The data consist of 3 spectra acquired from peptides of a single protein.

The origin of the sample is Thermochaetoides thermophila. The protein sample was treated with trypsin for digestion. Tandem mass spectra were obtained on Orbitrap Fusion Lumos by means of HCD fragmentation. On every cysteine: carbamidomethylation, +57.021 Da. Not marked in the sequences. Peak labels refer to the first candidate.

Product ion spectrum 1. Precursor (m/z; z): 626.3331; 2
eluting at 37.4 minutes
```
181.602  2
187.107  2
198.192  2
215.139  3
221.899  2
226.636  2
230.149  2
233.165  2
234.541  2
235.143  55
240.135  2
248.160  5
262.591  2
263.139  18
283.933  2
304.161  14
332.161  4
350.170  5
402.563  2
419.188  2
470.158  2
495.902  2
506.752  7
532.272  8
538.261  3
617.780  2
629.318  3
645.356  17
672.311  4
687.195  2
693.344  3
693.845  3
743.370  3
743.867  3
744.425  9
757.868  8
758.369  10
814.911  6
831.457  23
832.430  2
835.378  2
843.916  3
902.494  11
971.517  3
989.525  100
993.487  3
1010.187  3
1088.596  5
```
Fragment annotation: 304.161 y2 +ER, 419.188 y3 +D, 532.272 y4 +L, 645.356 y5 +I, 744.425 y6 +V, 831.457 y7 +S, 902.494 y8 +A, 989.525 y9 +S, 1088.596 y10 +V, 263.139 b2 +YV, 350.170 b3 +S, 971.517 y9-H2O, 332.161 b3-H2O, 235.143 a2, 187.107 int. VS
Assignment: YVSASVILDER
Chance of being right: 99%

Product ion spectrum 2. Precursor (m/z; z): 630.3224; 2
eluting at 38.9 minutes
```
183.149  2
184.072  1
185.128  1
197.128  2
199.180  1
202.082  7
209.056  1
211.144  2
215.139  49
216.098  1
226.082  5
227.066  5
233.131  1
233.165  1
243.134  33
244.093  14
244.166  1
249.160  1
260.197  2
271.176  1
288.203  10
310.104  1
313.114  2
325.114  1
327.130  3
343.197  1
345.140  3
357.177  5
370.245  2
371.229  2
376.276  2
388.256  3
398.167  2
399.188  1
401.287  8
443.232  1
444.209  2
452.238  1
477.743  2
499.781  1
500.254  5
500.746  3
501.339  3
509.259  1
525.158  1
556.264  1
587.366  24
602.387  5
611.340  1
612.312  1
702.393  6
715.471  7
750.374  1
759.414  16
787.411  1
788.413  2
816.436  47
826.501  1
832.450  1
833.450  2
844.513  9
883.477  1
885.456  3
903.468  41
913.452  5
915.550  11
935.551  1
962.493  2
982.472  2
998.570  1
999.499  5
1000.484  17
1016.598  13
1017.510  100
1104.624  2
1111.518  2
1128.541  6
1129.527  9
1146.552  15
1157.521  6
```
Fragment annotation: 288.203 y2 +LR, 401.287 y3 +I, 587.366 y4 +W, 702.393 y5 +D, 759.414 y6 +G, 816.436 y7 +G, 903.468 y8 +S, 452.238 y8++, 1017.510 y9 +N, 509.259 y9++, 1146.552 y10 +E, 243.134 b2 +LE, 357.177 b3 +N, 444.209 b4 +S, 271.176 y2-NH3, 885.456 y8-H2O, 443.232 y8-H2O++, 999.499 y9-H2O, 1000.484 y9-NH3, 500.254 y9-H2O++, 500.746 y9-NH3++, 1128.541 y10-H2O, 1129.527 y10-NH3, 215.139 a2, 184.072 int. NS-H2O, 202.082 int. NS, 216.098 int. EN-CO, 226.082 int. EN-H2O, 244.093 int. EN
Assignment: LENSGGDWILR
Chance of being right: 99%

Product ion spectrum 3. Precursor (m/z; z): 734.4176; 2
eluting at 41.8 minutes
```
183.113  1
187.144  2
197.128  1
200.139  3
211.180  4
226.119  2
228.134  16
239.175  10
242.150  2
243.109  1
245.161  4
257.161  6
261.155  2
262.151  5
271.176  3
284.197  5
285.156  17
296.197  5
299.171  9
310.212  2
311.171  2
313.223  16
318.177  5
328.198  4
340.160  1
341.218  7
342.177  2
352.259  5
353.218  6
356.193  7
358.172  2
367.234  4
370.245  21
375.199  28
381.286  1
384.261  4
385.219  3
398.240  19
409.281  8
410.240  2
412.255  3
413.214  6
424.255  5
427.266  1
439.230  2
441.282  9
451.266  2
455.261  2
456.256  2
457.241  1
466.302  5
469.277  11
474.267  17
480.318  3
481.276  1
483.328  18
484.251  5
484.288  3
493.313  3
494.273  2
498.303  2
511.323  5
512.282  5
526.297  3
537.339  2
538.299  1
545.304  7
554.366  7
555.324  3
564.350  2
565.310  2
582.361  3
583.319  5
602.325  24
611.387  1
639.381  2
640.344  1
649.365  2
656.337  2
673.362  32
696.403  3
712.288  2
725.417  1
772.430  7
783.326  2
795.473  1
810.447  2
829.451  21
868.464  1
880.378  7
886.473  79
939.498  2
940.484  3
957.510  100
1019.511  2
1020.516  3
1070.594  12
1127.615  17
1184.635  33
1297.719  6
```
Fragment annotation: 261.155 y2 +NK, 318.177 y3 +G, 375.199 y4 +G, 474.267 y5 +V, 545.304 y6 +A, 602.325 y7 +G, 673.362 y8 +A, 772.430 y9 +V, 829.451 y10 +G, 886.473 y11 +G, 957.510 y12 +A, 1070.594 y13 +I, 1127.615 y14 +G, 1184.635 y15 +G, 1297.719 y16 +L, 649.365 y16++, 284.197 b3 +GIL, 341.218 b4 +G, 398.240 b5 +G, 511.323 b6 +I, 582.361 b7 +A, 639.381 b8 +G, 696.403 b9 +G, 795.473 b10 +V, 358.172 y4-NH3, 457.241 y5-NH3, 656.337 y8-NH3, 940.484 y12-NH3, 493.313 b6-H2O, 564.350 b7-H2O, 313.223 a4, 370.245 a5, 483.328 a6, 554.366 a7, 611.387 a8, 725.417 precursor-H2O++, 228.134 int. LGG, 242.150 int. GIA, 285.156 int. AGGV, 299.171 int. GGIA
Assignment: GILGGIAGGVAGAVGGNK
Chance of being right: 99%

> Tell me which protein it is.
LysM domain-containing protein (CTHT_0025200, G0S5W8, Chaetomium thermophilum).

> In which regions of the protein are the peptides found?
GILGGIAGGVAGAVGGNK (45-62), LENSGGDWILR (163-173), YVSASVILDER (306-316).

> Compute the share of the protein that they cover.
The sequence coverage is 40 of 327 residues, equal to 12%.